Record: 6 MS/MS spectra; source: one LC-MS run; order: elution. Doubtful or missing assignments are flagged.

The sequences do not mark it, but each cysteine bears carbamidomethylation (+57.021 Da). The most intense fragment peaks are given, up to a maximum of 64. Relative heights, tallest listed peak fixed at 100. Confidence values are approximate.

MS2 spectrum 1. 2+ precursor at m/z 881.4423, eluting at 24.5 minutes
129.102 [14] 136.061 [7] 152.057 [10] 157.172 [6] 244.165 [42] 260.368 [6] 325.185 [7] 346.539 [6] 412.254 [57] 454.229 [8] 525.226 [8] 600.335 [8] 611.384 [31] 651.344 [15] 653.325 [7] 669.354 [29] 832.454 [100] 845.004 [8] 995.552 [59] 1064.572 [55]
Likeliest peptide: ALASEKS[Phospho]PTADAKPAPK
Confidence: highly likely
Calculated mass: 1760.8710 Da; Precursor mass error: -0.5 ppm; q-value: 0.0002; Precursor neutral mass: 1760.870 Da
Identified fragments: 129.102 -> y1-18 | 244.165 -> y2 | 325.185 -> b4-18 | 412.254 -> y4 | 454.229 -> b5-18 | 600.335 -> b6 | 611.384 -> y6 | 669.354 -> b7-98 | 832.454 -> precursor-98^2 | 995.552 -> y10 | 1064.572 -> y11-98

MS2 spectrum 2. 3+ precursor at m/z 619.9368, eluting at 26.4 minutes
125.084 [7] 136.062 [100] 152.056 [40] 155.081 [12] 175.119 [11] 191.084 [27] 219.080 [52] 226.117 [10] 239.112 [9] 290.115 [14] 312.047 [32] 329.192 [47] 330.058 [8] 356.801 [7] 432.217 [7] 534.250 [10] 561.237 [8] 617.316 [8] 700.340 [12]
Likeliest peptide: M[Oxidation]AAAGGTVS[Phospho]GPSSACKPGR
Confidence: less likely
Runners-up: M[Oxidation]AAAGGTVSGPS[Phospho]SACKPGR [less likely]; M[Oxidation]AAAGGTVSGPSS[Phospho]ACKPGR [less likely]; M[Oxidation]AAAGGT[Phospho]VSGPSSACKPGR [less likely]
Precursor neutral mass: 1856.789 Da
Identified fragments, taking the likeliest candidate: 155.081 -> b2-64 | 175.119 -> y1 | 191.084 -> a2 | 219.080 -> b2 | 226.117 -> b3-64 | 290.115 -> b3 | 329.192 -> y3 | 617.316 -> y5 | 700.340 -> y15-98^2

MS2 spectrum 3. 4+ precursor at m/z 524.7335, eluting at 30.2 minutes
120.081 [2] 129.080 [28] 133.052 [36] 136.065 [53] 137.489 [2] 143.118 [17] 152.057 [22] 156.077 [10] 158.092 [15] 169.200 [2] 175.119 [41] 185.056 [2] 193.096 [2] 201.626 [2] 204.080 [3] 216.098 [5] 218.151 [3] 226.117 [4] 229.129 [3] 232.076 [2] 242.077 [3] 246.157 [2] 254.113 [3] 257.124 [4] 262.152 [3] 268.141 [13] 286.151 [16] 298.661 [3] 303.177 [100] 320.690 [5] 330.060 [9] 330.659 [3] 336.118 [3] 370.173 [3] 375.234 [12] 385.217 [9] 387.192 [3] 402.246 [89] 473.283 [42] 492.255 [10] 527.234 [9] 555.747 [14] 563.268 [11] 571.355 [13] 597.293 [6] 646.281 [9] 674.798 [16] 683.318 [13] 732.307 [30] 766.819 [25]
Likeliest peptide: GAQPGRHS[Phospho]VTGYGDCAVGAR
Confidence: highly likely
Runners-up: GAQPGRHSVT[Phospho]GYGDCAVGAR [less likely]
Calculated mass: 2094.9055 Da; Precursor mass error: -0.3 ppm; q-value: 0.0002; Precursor neutral mass: 2094.905 Da
Identified fragments, taking the likeliest candidate: 158.092 -> y1-17 | 175.119 -> y1 | 201.626 -> y4^2 | 204.080 -> int. CA-28 | 226.117 -> int. QP | 229.129 -> a3 | 232.076 -> int. CA | 246.157 -> y2 | 257.124 -> b3 | 286.151 -> y3-17 | 303.177 -> y3 | 336.118 -> int. YGD | 385.217 -> y4-17 | 387.192 -> b8-98^2 | 402.246 -> y4 | 473.283 -> y5 | 527.234 -> b10-18^2 | 555.747 -> b11-18^2 | 597.293 -> b12-98^2 | 646.281 -> b12^2 | 674.798 -> b13^2 | 683.318 -> b14-98^2 | 732.307 -> b14^2

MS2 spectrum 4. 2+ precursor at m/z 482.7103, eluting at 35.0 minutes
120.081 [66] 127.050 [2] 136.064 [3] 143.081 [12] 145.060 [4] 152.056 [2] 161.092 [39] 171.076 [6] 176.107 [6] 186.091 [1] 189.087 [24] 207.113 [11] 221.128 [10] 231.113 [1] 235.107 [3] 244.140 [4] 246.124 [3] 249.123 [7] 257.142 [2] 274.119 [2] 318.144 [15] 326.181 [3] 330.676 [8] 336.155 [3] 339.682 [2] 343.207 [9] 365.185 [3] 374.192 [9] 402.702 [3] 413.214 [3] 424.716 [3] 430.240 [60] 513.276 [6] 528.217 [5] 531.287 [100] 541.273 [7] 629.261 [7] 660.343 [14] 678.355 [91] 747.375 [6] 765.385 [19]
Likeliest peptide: TSFTSVS[Phospho]R
Confidence: almost certain
Calculated mass: 963.4063 Da; Precursor mass error: -0.2 ppm; Precursor neutral mass: 963.406 Da
Identified fragments: 120.081 -> imm F | 161.092 -> a2 | 171.076 -> b2-18 | 189.087 -> b2 | 207.113 -> int. SF-28 | 221.128 -> int. FT-28 | 231.113 -> int. FT-18 | 235.107 -> int. SF | 244.140 -> y2-98 | 249.123 -> int. FT | 318.144 -> b3-18 | 336.155 -> b3 | 339.682 -> y6-98^2 | 343.207 -> y3-98 | 430.240 -> y4-98 | 528.217 -> y4 | 531.287 -> y5-98 | 629.261 -> y5 | 678.355 -> y6-98 | 765.385 -> y7-98

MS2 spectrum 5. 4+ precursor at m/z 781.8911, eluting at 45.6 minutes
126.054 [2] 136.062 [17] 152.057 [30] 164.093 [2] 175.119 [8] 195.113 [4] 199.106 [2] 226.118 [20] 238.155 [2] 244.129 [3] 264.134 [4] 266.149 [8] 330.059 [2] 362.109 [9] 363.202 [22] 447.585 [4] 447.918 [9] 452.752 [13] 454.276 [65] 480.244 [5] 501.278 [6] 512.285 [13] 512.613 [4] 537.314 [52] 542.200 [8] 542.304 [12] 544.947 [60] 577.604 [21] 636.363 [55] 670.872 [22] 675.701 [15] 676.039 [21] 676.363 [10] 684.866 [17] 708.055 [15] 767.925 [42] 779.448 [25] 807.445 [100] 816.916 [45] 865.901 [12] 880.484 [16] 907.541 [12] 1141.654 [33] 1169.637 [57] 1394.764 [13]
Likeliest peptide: AATAARPPAPPPAPQPPS[Phospho]PTPS[Phospho]PPRPTLAR
Confidence: highly likely
Calculated mass: 3123.5420 Da; Precursor mass error: -2.2 ppm; Precursor neutral mass: 3123.535 Da
Identified fragments: 175.119 -> y1 | 195.113 -> int. PP | 199.106 -> int. PT | 226.118 -> b3-18 | 244.129 -> b3 | 266.149 -> int. PPA | 362.109 -> int. PPS[Phospho] | 363.202 -> int. PPAP | 452.752 -> b10^2 | 454.276 -> y8^2 | 501.278 -> b11^2 | 537.314 -> y10-98^2 | 542.304 -> b6 | 577.604 -> y15^3 | 636.363 -> y12-98^2 | 779.448 -> a9 | 807.445 -> b9 | 816.916 -> y15-98^2 | 865.901 -> y15^2 | 907.541 -> y8 | 1169.637 -> b13 | 1394.764 -> b15

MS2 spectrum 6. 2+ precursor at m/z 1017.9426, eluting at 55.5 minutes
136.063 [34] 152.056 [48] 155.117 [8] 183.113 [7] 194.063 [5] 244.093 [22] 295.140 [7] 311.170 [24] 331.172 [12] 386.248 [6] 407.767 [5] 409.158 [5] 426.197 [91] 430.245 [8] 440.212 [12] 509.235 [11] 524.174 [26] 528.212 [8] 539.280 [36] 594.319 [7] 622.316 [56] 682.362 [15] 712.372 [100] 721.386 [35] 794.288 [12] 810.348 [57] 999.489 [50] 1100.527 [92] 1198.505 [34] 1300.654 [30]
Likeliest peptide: S[Phospho]IQDLTVTGTEPGQVSS[Phospho]R
Confidence: about even
Runners-up: S[Phospho]IQDLTVTGTEPGQVS[Phospho]SR [about even]
Precursor neutral mass: 2033.871 Da
Identified fragments, taking the likeliest candidate: 183.113 -> b2-98 | 244.093 -> int. QD | 311.170 -> b3-98 | 331.172 -> y3-98 | 426.197 -> b4-98 | 430.245 -> y4-98 | 524.174 -> b4 | 528.212 -> y4 | 539.280 -> b5-98 | 712.372 -> y7-98 | 810.348 -> y7 | 999.489 -> y10-98 | 1100.527 -> y11-98 | 1198.505 -> y11 | 1300.654 -> y13-98

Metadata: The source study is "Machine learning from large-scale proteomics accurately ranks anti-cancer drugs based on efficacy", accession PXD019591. Origin (species): Homo sapiens. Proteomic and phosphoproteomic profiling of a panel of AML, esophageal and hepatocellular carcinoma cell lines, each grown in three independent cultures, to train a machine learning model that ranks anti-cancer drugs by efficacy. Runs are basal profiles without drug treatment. Conditions of this sample: material: cancer cell line. Protein digestion was performed with trypsin. The data come from Q Exactive Plus.